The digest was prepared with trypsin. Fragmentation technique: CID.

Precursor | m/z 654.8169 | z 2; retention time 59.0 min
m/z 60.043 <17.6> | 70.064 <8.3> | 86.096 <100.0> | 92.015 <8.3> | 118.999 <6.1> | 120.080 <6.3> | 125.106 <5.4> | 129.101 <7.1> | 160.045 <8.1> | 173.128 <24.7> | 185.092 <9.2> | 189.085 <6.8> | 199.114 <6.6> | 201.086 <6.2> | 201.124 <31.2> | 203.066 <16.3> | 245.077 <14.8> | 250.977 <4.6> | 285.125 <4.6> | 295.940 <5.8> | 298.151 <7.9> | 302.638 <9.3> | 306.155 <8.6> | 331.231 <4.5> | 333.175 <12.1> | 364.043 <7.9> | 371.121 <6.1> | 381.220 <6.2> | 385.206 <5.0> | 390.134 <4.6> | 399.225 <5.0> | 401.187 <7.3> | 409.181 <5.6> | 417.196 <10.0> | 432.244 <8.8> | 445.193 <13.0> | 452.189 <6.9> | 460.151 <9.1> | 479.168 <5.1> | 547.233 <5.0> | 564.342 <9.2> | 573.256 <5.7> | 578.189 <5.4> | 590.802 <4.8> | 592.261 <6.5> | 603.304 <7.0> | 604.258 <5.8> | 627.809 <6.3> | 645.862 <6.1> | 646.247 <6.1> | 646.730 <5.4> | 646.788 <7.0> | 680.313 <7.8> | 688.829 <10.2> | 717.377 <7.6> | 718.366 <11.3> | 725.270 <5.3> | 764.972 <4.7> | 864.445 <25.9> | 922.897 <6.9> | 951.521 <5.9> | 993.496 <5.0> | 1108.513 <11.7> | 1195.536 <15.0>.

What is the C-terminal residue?
Lysine, written K.

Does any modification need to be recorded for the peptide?
No modification to report.

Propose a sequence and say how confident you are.
1. ISDEFGDIVADK | 99%

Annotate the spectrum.
60.043 immonium S; 86.096 immonium L/I; 120.080 immonium F; 129.101 y1-H2O; 173.128 a2; 201.124 b2; 203.066 int(SD); 245.077 int(DE); 333.175 y3; 385.206 int(GDIV); 399.225 int(DIVA); 417.196 a4; 432.244 y4; 445.193 b4; 592.261 b5; 717.377 y7; 864.445 y8; 993.496 y9; 1108.513 y10; 1195.536 y11

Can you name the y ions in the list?
y3, y4, y7, y8, y9, y10 and y11.

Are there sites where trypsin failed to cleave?
Count: 0.

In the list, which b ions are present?
b2, b4 and b5.

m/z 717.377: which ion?
You are looking at y7 at m/z 717.377, which corresponds to the last 7 residues (GDIVADK), charge 1+.